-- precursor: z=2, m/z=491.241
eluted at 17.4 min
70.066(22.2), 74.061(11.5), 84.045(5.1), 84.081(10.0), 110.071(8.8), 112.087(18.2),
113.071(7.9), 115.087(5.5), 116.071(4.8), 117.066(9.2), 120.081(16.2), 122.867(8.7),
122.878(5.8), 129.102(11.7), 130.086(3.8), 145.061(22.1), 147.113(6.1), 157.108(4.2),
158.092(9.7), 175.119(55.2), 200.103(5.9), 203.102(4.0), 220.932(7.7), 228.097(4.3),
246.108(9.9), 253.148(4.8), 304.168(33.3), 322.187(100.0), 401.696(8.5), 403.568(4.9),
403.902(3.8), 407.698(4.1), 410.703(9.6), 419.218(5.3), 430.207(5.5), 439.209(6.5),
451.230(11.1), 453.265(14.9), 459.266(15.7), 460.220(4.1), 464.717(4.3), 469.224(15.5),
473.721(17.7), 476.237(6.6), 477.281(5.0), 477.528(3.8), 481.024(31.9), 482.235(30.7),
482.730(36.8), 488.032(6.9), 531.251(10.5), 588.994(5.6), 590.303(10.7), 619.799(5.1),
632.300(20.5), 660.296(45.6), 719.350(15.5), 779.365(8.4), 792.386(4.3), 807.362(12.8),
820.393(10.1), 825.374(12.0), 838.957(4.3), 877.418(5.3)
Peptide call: SGTEREFR (0.99)
Monoisotopic mass: 980.4676 Da | Cleavages seen: 6 of 7 | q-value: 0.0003 | Species: Homo sapiens | Neutral mass: 980.467 Da | Residues whose order the peaks leave open: S1-G2
Marked peaks:
322.187 → y2
175.119 → y1
660.296 → b6
482.730 → precursor-NH3++
304.168 → y4++
482.235 → precursor-H2O++
145.061 → b2
632.300 → a6
112.087 → imm. R-NH3
120.081 → imm. F
719.350 → y5-NH3
807.362 → b7
74.061 → imm. T
451.230 → y3
590.303 → y4-NH3
531.251 → b5
820.393 → y6-NH3
246.108 → b3
158.092 → y1-NH3
410.703 → y6-NH3++
117.066 → a2
779.365 → a7
439.209 → y7-NH3++
877.418 → y7-NH3
419.218 → y6++
84.045 → imm. E-H2O
228.097 → b3-H2O
157.108 → y1-H2O

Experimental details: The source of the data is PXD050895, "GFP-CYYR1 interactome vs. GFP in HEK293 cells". Species sampled: Homo sapiens. Conditions of this sample: strain: HEK293; material: cell lysate; extract: GFP-Trap affinity pull-down. The proteins were cleaved with trypsin. Instrument and fragmentation method: Q Exactive HF-X, HCD.